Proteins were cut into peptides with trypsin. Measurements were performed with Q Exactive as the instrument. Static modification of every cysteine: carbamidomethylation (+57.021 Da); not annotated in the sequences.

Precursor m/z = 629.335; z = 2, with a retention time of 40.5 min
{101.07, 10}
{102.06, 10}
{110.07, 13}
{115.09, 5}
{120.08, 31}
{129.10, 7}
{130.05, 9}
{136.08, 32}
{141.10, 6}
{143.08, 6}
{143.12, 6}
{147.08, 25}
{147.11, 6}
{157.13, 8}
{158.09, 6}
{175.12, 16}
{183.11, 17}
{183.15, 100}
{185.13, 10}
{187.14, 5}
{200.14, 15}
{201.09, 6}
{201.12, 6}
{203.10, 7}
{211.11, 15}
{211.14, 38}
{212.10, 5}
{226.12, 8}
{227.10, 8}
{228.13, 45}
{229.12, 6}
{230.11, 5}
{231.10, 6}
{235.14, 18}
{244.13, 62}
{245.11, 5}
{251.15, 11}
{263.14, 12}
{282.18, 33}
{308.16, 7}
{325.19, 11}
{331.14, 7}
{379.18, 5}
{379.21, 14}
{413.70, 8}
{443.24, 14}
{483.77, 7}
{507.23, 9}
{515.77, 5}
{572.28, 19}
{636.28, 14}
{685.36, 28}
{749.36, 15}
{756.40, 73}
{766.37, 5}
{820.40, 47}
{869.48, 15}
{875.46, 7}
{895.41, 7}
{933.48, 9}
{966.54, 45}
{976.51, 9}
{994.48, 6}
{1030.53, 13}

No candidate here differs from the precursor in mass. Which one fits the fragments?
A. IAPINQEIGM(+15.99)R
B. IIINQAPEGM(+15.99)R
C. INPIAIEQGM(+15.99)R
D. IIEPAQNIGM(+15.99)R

C, i.e. INPIAIEQGM(+15.99)R.

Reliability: 0.99
Assigned peaks: imm(Q) at 101.07 | imm(E) at 102.06 | y1-NH3 at 158.09 | y1 at 175.12 | a2 at 200.14 | b2-NH3 at 211.11 | b2 at 228.13 | int. PIA at 282.18 | b3-NH3 at 308.16 | b3 at 325.19 | y3 at 379.18 | y4-CH4SO at 443.24 | y9-CH4SO²⁺ at 483.77 | y4 at 507.23 | y9²⁺ at 515.77 | y5-CH4SO at 572.28 | y5 at 636.28 | y6-CH4SO at 685.36 | y6 at 749.36 | y7-CH4SO at 756.40 | y7 at 820.40 | y8-CH4SO at 869.48 | y8 at 933.48 | y9-CH4SO at 966.54 | y9 at 1030.53